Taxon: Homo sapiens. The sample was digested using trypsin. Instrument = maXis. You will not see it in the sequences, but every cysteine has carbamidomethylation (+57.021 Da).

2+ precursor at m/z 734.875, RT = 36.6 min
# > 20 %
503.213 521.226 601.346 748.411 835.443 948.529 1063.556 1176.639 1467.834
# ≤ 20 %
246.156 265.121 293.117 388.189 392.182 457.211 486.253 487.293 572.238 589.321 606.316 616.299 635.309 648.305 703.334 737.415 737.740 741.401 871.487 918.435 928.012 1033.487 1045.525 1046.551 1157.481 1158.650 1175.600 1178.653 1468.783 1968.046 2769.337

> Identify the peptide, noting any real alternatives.
EYLDLSFNQIAR
Est. probability: 99%
Lower-ranked matches: none in contention

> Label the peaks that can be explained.
835.44 = y7+ | 1063.56 = y9+ | 601.35 = y5+ | 503.21 = b4-H2O+ | 748.41 = y6+ | 948.53 = y8+ | 1176.64 = y10+ | 521.23 = b4+ | 293.12 = b2+ | 703.33 = b6-H2O+ | 265.12 = a2+ | 616.30 = b5-H2O+ | 246.16 = y2+ | 392.18 = internal YLD | 388.19 = b3-H2O+

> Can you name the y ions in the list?
y2, y5, y6, y7, y8, y9 and y10.

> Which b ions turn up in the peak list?
b2 and b4.

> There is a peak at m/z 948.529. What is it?
For m/z 948.529, the assignment is y8+: the last 8 residues (LSFNQIAR), charge 1+.